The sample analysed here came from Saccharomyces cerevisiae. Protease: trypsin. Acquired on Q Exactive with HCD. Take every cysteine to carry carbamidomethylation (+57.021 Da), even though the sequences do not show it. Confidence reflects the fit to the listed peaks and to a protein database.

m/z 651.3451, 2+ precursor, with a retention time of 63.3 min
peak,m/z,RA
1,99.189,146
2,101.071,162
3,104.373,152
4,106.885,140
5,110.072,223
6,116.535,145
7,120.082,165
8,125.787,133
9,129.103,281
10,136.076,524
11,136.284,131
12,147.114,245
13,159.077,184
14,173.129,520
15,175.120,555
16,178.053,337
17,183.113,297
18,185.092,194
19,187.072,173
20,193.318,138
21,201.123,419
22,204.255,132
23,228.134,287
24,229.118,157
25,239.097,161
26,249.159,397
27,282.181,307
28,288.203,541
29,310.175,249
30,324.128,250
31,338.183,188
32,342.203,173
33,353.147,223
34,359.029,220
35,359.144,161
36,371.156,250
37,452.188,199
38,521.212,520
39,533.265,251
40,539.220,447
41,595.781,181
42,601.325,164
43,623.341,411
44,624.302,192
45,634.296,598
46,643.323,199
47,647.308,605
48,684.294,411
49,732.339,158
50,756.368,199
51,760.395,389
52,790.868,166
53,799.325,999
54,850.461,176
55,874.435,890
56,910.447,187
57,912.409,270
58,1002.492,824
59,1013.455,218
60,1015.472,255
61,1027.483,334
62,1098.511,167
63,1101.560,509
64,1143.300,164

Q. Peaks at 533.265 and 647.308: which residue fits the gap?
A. The observed gap, 114.043, agrees with the residue mass of asparagine (N), 114.043.

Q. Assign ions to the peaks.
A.
y1 +R	175.120
y4 +ETQ	533.265
y5 +N	647.308
y6 +L	760.395
y7 +N	874.435
y8 +Q	1002.492
y9 +V	1101.560
b2 +VT	201.123
b2-H2O	183.113
b3-H2O	282.181
a2	173.129
imm(Q)	101.071

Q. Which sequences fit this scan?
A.
1. VTVQNLNETQR (almost certain)

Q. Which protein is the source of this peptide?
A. Elongator complex protein 4 (ELP4, Q02884), residues 187 to 197.

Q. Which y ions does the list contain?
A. y1, y4, y5, y6, y7, y8 and y9.